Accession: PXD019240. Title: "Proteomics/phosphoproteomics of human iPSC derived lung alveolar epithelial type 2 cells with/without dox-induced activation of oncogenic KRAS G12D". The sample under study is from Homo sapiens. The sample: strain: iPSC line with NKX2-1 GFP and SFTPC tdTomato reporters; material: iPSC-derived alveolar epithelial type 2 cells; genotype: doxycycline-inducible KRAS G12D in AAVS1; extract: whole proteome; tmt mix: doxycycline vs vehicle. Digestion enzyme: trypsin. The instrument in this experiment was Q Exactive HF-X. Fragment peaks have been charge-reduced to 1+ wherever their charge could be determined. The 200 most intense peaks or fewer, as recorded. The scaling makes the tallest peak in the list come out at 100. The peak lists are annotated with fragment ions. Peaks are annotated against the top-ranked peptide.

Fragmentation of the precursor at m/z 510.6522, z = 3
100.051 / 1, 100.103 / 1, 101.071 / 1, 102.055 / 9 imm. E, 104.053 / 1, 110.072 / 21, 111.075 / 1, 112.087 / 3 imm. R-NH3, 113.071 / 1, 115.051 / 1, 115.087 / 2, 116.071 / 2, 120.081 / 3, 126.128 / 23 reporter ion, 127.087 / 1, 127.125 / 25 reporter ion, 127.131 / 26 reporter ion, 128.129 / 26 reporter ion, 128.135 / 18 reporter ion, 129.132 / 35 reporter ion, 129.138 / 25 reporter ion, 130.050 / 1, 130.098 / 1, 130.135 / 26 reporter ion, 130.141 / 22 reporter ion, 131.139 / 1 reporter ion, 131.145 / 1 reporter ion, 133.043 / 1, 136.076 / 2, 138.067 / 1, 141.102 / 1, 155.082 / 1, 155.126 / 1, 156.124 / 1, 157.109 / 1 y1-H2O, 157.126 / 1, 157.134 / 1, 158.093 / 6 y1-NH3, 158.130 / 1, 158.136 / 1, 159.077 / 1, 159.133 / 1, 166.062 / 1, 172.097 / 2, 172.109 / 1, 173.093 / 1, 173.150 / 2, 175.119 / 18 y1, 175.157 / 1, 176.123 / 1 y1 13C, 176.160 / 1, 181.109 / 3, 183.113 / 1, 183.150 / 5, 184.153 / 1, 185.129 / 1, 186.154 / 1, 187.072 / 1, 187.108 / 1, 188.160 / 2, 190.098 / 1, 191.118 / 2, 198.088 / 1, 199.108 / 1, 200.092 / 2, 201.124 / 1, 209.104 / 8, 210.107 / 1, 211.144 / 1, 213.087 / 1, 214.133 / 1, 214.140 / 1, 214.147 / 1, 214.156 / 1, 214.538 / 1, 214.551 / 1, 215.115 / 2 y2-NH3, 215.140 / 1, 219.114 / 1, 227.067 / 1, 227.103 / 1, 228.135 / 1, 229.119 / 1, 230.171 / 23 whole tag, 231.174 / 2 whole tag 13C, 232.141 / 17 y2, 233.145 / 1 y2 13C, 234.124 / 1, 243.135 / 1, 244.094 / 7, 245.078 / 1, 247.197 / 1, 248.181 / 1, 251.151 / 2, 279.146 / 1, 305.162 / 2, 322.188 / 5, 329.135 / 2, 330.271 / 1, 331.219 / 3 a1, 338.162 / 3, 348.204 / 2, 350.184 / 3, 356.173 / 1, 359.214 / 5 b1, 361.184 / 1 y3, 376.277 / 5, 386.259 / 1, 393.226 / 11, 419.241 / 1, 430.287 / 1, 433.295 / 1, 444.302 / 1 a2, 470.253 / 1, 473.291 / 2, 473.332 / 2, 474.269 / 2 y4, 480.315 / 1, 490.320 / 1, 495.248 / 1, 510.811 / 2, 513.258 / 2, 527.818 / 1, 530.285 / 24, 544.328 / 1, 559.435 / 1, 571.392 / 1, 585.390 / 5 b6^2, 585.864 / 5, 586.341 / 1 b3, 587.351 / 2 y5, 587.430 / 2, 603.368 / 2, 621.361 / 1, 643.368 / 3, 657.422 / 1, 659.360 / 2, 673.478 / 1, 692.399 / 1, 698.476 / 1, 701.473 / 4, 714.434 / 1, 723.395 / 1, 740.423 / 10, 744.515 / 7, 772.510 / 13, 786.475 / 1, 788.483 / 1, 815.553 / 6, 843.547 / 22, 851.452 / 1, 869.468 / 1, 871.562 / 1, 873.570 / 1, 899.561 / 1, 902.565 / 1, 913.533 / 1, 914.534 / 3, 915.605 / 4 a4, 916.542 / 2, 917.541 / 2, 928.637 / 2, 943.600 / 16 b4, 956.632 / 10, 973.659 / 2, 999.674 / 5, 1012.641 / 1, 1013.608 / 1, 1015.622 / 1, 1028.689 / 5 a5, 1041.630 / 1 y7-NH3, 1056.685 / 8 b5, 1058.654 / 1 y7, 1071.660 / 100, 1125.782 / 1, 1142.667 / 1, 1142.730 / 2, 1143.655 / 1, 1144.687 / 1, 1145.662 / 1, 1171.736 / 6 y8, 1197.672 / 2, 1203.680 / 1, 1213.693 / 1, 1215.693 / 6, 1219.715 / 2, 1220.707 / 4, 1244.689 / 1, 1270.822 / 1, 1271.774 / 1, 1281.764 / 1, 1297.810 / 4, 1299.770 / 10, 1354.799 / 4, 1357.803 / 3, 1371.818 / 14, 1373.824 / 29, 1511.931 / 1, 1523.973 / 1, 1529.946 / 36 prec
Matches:
- [+229.1629]-ELNK[+229.1629]ILEGR, probability 99%
Modifications: a TMT 6/10/11-plex tag on the N-terminus and a TMT 6/10/11-plex tag on K4
Formula: C62[13C]8H122N16[15N]2O19
Intensity explained: 46%
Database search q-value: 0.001
Taxon: Homo sapiens
Stretches of unproven order: none